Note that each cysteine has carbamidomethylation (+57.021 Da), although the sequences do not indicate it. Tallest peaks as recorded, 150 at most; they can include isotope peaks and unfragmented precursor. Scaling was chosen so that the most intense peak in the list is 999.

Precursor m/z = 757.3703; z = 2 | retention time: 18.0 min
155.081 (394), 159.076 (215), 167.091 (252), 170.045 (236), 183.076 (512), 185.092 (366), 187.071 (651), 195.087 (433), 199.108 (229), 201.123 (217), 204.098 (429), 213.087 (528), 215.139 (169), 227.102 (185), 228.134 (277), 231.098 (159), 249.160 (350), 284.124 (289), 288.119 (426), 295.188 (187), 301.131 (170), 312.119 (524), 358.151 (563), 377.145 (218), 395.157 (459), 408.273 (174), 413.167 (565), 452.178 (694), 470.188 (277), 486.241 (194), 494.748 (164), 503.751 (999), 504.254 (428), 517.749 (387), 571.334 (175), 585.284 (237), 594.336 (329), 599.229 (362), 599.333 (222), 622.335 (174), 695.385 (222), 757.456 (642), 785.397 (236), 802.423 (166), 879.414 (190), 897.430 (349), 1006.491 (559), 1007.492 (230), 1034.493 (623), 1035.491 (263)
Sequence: (-17.03)-QAETGEIKGHYLNA, probability 99%
PTMs: cyclisation to pyroglutamate on the N-terminus
Chemical formula: C66H100N18O23
Calculated mass: 1512.7209 Da
Bond coverage: 9 of 13
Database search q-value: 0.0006
Precursor neutral mass: 1512.726 Da
Peak labels:
155.08	a2
159.08	int(TG)
167.09	int(GH-CO)
183.08	b2
187.07	y2-NH3
195.09	int(GH)
204.10	y2
213.09	int(ET-H2O)
228.13	int(LN)
231.10	int(ET)
284.12	a3
288.12	int(ETG)
301.13	int(HY)
312.12	b3
358.15	int(GHY)
395.16	b4-H2O
413.17	b4
452.18	b5-H2O
470.19	b5
517.75	b10^2+
599.23	b6
785.40	y7-NH3
802.42	y7
879.41	b9-H2O
897.43	b9
1006.49	a10
1007.49	a10 M+1
1034.49	b10
1035.49	b10 M+1

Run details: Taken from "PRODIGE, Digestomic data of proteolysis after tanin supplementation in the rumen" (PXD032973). Organism of origin: Medicago x varia. Note that the peptides were measured with no protease digestion.